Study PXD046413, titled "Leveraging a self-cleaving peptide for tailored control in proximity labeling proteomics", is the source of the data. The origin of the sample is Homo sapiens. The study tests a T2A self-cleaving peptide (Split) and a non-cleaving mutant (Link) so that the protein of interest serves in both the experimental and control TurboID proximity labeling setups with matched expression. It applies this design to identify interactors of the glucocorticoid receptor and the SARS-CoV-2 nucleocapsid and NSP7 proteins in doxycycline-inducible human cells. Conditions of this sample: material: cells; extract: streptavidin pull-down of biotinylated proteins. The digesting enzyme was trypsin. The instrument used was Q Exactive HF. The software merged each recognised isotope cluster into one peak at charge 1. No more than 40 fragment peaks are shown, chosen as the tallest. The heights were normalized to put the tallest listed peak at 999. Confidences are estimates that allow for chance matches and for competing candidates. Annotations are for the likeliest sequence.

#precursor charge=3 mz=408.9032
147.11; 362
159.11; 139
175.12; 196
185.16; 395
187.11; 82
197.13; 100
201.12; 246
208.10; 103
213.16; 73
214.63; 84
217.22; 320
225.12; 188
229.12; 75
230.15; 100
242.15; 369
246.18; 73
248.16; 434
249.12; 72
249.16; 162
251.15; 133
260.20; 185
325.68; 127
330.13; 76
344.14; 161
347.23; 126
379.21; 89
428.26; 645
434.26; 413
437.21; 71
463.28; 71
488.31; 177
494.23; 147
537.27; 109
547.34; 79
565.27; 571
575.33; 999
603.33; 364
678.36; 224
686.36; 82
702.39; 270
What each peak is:
147.11,y(1) +K
248.16,y(2) +T
347.23,y(3) +V
434.26,y(4) +S
547.34,y(5) +I
463.28,y(9)++
437.21,b(4)
494.23,b(5) +G
565.27,b(6) +A
678.36,b(7) +I
230.15,y(2)-H2O
537.27,a(6)
242.15,int(GAI)
379.21,int(LHGA)
Best match: ADLHGAIISVTK (prob. 0.99)
Formula: C54H93N15O17 | Calculated mass: 1223.6874 Da | Precursor error: +0.3 ppm | Share of listed intensity explained: 36% | Cleavages seen: 9 of 11 | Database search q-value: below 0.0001 | Protein: Ribonuclease P protein subunit p29 (POP4, O95707) | Protein positions: 133-144 | Organism: Homo sapiens | Order not fixed by the main ion series: A1-L3